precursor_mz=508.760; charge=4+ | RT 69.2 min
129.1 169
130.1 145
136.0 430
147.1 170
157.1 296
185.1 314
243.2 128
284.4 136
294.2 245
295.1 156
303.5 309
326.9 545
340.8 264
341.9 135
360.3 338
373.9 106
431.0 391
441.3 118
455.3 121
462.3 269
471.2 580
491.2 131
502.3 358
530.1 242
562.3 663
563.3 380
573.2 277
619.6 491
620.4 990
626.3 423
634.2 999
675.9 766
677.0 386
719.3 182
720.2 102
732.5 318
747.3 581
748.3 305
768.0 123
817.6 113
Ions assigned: y9++ 562.3, b11++ 619.6, y10++ 626.3, y2 303.5, y1-H2O 157.1, b8++ 455.3
Candidate: ECGWGFTQKSNLIKHQR (firm)
Modifications: none
Formula: C89H138N28O25S
Theoretical neutral mass: 2031.0109 Da
Share of listed intensity explained: 17%
Backbone bonds with an ion: 4 of 16
Protein match: PR-domain containing protein 9 (Prdm9, D2K7E0)
Taxon: Mus musculus

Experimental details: In terms of species, the sample is from Mus musculus. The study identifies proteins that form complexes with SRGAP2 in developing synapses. Experimental condition: strain: Swiss; material: brain synaptic membrane fraction; time: postnatal day 15; extract: co-immunoprecipitation, on-bead tryptic digest. Proteolysis: trypsin. For these measurements the instrument was Orbitrap Fusion and fragmentation was done by HCD. Low-resolution MS/MS; allow 0.5 m/z on fragment masses.